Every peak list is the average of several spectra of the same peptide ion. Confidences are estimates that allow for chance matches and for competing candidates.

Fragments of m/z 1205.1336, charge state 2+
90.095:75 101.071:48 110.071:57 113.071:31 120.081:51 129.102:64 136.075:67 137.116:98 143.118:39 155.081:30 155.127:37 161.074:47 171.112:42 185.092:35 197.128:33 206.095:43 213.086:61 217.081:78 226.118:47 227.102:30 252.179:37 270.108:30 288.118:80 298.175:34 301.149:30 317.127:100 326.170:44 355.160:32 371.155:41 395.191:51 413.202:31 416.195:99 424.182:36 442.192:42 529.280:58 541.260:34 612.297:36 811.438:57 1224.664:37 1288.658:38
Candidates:
1. AVSEATAEVDVISAAALSEQQLAK[Label:13C(6)15N(2)]	low, 60%
Interpreted peaks:
- 155.127: y1 +K[Label:13C(6)15N(2)]
- 811.438: y7
- 1224.664: y12
- 171.112: b2 +AV
- 137.116: y1-H2O
- 541.260: b6-H2O
- 612.297: b7-H2O
- 143.118: a2
- 101.071: imm Q

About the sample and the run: Taxon: Escherichia coli. Precursor fragmentation: HCD.